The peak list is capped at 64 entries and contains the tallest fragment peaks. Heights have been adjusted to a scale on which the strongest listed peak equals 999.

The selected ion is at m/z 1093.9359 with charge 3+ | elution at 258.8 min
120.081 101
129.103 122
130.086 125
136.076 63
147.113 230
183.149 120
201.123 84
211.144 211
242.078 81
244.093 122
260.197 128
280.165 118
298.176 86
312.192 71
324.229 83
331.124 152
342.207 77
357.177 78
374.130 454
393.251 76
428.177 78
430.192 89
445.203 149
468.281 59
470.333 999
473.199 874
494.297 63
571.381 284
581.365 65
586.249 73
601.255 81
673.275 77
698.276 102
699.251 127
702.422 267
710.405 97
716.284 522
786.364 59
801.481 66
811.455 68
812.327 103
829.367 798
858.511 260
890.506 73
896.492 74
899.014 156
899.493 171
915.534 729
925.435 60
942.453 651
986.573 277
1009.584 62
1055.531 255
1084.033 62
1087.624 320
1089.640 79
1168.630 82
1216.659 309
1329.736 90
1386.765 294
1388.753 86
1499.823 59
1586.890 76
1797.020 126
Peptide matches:
1) [Carbamyl]-SENVQDLLLLDVTPLSLGIETAGGVMTPLIK (firm)
Mods: carbamylation on the N-terminus | Formula: C145H247N35O48S | Precursor mass error: +5.3 ppm | Explained intensity: 84% | Order not shown by the fragments: S1-N3, D11-T13, P14-L15, S16-L17, G24-V25, P28-L29
Marked peaks: y1-H2O 129.10, y1-NH3 130.09, y1 147.11, int. PL-CO 183.15, int. VT 201.12, int. PL 211.14, b2-H2O 242.08, int. EN 244.09, y2 260.20, int. VTP-H2O 280.17, int. VTP 298.18, int. TPL 312.19, int. PLI 324.23, int. QDL 357.18, b3 374.13, a4 445.20, int. PLSLG 468.28, y4 470.33, b4 473.20, y5 571.38, int. PLSLGI 581.37, b5 601.26, b6-H2O 698.28, b6-NH3 699.25, y6 702.42, b6 716.28, b7 829.37, y8 858.51, y18-NH3(2+) 890.51, y18(2+) 899.01, y9 915.53, b8 942.45, y10 986.57, b9 1055.53, y11 1087.62, b10 1168.63, y12 1216.66, y13 1329.74, y14 1386.77, y16 1586.89, y18 1797.02

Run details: Organism(s): Homo sapiens. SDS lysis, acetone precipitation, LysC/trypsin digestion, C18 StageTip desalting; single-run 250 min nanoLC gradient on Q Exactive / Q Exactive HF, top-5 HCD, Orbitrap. Conditions of this sample: material: cell line; strain: SNU119. Digestion of the proteins employed trypsin. Fragmentation | HCD.